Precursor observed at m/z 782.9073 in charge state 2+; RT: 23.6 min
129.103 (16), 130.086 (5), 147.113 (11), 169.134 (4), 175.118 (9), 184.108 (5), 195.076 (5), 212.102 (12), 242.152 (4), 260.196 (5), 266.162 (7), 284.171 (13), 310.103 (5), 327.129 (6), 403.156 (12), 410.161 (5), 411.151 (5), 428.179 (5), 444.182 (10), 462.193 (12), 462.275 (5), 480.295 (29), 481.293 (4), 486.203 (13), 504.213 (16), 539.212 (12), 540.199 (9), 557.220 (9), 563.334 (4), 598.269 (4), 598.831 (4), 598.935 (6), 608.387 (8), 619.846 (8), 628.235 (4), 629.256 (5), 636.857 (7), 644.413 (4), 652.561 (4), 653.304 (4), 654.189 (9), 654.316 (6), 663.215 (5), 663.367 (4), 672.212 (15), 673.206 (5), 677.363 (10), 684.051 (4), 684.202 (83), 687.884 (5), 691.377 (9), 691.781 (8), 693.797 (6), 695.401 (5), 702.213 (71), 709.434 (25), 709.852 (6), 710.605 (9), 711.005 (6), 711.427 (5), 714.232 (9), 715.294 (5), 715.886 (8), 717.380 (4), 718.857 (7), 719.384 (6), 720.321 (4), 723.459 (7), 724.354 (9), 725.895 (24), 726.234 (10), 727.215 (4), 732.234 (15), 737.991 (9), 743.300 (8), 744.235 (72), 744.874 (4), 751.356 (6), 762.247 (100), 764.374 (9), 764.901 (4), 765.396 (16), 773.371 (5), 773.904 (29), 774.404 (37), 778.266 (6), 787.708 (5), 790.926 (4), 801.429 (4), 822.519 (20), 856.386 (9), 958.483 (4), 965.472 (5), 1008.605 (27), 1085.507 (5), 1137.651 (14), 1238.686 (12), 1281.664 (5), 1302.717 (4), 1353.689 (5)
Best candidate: NPDTQ[Deamidated]WITKPVHK
Posterior probability: 99%
PTMs: deamidation on Q5 | Formula: C71H109N19O21 | Calculated mass: 1563.8045 Da | Bond coverage: 11 of 12 | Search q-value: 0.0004 | Organism: Homo sapiens | Neutral mass: 1563.800 Da | Order not fixed by the main ion series: P10-V11
Peak labels:
129.103 y_1-H2O
130.086 y_1-NH3
147.113 y_1
184.108 a_2
195.076 b_2-NH3
212.102 b_2
266.162 y_2-H2O
284.171 y_2
310.103 b_3-NH3
327.129 b_3
410.161 b_4-H2O
411.151 b_4-NH3
428.179 b_4
480.295 y_4
539.212 b_5-H2O
540.199 b_5-NH3
557.220 b_5
608.387 y_5
619.846 y_10++
629.256 PDTQ[Deamidated]W internal
677.363 y_11++
709.434 y_6
709.852 b_12++
717.380 y_12-NH3++
725.895 y_12++
743.300 b_6
773.904 parent-H2O++
774.404 parent-NH3++
822.519 y_7
856.386 b_7
1008.605 y_8
1137.651 y_9
1238.686 y_10
1281.664 b_11

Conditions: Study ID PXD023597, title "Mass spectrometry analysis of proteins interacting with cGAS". Sample source (organism): Homo sapiens. Protein cleavage by trypsin. Setup: LTQ Orbitrap Elite, HCD.